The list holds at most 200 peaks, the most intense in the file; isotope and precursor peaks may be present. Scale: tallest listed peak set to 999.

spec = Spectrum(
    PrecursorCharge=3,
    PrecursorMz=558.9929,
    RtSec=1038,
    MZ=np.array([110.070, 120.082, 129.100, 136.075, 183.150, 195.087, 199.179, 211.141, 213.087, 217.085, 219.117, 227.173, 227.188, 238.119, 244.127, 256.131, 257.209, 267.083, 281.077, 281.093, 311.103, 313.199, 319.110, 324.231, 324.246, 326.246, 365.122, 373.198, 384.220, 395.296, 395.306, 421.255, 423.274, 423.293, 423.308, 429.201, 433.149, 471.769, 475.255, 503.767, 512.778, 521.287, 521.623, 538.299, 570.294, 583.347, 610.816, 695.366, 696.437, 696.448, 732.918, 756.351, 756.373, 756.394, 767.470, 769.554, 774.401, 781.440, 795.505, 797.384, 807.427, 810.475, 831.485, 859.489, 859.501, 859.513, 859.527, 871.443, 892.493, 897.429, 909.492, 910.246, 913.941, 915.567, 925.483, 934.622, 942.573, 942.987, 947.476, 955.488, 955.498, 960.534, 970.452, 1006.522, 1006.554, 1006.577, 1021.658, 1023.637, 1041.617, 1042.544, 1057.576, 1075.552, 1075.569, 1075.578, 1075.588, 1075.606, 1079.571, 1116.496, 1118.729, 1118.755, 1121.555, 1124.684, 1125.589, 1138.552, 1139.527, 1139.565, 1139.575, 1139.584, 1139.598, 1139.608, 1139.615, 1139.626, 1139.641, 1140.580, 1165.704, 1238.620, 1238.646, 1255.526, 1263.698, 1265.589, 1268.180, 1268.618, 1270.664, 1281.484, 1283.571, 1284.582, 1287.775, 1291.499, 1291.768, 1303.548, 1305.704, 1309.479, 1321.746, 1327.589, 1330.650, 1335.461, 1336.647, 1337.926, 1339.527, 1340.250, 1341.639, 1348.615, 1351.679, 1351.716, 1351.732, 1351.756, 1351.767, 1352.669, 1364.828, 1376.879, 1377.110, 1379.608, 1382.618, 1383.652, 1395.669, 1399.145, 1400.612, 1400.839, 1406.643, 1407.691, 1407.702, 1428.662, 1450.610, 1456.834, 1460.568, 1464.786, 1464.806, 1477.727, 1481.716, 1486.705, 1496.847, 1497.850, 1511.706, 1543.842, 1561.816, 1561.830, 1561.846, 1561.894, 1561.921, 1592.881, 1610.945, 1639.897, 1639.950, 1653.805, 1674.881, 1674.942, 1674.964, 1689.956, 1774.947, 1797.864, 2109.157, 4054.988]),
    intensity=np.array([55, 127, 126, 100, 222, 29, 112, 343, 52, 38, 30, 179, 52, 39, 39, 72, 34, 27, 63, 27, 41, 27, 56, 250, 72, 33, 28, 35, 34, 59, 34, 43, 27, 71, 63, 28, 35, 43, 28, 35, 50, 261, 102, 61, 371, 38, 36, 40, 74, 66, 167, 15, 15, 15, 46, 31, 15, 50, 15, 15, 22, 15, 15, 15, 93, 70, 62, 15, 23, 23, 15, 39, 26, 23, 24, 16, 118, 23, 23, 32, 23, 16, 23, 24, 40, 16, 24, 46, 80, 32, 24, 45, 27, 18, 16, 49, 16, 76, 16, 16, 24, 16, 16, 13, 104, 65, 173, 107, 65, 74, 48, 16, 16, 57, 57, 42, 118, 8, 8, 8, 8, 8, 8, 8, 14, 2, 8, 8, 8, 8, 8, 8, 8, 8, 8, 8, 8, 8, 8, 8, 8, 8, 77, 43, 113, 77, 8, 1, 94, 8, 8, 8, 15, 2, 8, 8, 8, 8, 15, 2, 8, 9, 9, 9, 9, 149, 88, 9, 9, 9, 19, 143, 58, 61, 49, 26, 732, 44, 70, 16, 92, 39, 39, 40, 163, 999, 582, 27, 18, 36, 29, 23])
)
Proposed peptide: LPILVPSAKKAIYM[Oxidation]D, 0.99
Chemical formula: C78H131N17O21S | Share of listed intensity explained: 45% | Protein match: Glycosyltransferase 8 domain-containing protein 1 (GLT8D1, Q68CQ7) | Position in protein: 157-171 | Precursor neutral mass: 1673.957 Da | Order not fixed by the main ion series: A8-K9, K10-A11, I12-Y13, M14-D15
Marked peaks: 136.075 = Y immonium, 183.150 = a2, 211.141 = b2, 217.085 = y2-CH4SO, 238.119 = PSA-H2O internal, 256.131 = PSA internal, 281.077 = y2, 324.231 = b3, 326.246 = ILV internal, 384.220 = PSAK internal, 423.293 = PILV internal, 512.778 = y9-H2O 2+, 521.287 = y14 3+, 521.623 = y14 3+ isotope, 538.299 = y10-CH4SO 2+, 570.294 = y10 2+, 610.816 = y11-H2O 2+, 732.918 = y13 2+, 756.351 = y6, 781.440 = y14 2+, 955.488 = y8, 1042.544 = y9, 1075.578 = y10-CH4SO, 1118.729 = b11, 1121.555 = y10-H2O, 1139.575 = y10, 1238.646 = y11, 1351.732 = y12, 1376.879 = b13-H2O, 1464.806 = y13, 1497.850 = y14-CH4SO, 1543.842 = y14-H2O, 1561.846 = y14, 1674.942 = prec

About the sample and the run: The sample comes from Homo sapiens. Recorded for this sample: run type: fraction series; strain: IHW09061; material: HLA-homozygous B lymphoblastoid cells; medium: RPMI with 15% fetal bovine serum and sodium pyruvate; extract: HLA-DQ-bound peptides (SPVL3 antibody affinity eluate); fraction: RP-HPLC fraction 22. No enzymatic digestion preceded the measurement of these peptides. Data were collected on TripleTOF 5600.